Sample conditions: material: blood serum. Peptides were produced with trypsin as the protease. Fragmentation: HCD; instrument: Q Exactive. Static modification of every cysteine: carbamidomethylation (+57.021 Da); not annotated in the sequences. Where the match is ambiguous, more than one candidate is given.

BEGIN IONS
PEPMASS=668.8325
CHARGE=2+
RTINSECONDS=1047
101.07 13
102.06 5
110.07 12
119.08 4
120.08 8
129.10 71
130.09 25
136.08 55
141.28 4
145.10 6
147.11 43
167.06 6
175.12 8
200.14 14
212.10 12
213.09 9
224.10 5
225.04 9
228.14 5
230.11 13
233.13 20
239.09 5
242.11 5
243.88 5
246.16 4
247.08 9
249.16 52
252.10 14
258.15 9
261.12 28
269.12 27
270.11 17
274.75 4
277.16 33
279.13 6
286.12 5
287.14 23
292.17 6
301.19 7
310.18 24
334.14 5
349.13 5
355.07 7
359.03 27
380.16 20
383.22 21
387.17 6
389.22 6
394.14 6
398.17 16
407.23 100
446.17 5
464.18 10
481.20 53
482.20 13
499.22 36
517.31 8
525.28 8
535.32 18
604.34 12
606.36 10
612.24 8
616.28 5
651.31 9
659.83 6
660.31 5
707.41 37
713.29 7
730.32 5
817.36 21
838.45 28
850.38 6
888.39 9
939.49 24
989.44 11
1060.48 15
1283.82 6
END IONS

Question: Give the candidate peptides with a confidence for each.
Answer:
#1 [-17.0265]-QGTQTMTAKPYK, very high

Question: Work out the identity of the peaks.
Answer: 407.23 (y(3)) | 129.10 (y(1)-H2O) | 136.08 (imm. Y) | 481.20 (b(5)-H2O) | 147.11 (y(1)) | 707.41 (y(6)) | 499.22 (b(5)) | 261.12 (int(PY)) | 838.45 (y(7)) | 269.12 (int(GTQ-H2O)) | 130.09 (y(1)-NH3) | 939.49 (y(8)) | 310.18 (y(2)) | 287.14 (int(GTQ)) | 233.13 (int(PY-CO)) | 380.16 (b(4)-H2O) | 535.32 (y(4)) | 270.11 (b(3)) | 398.17 (b(4)) | 200.14 (int(AK)) | 252.10 (b(3)-H2O) | 101.07 (imm. Q) | 230.11 (int(TQ)) | 212.10 (int(TQ-H2O)) | 606.36 (y(5)) | 612.24 (b(6)-H2O) | 517.31 (y(4)-H2O) | 525.28 (y(9)-H2O 2+) | 713.29 (b(7)-H2O) | 301.19 (int(TAK)) | 659.83 (p-H2O 2+) | 389.22 (y(3)-H2O) | 292.17 (y(2)-H2O) | 660.31 (p-NH3 2+) | 242.11 (a(3)) | 334.14 (int(TMT))

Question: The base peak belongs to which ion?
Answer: The m/z 407.23 peak is y(3), meaning the last 3 residues (PYK), charge 1+.

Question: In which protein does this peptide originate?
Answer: Complement C3 isoform X1 (LOC106564830, A0A1S3L7F1), residues 434 to 445.

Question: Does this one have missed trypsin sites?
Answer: Count: 0.

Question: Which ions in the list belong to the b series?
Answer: b3, b4 and b5.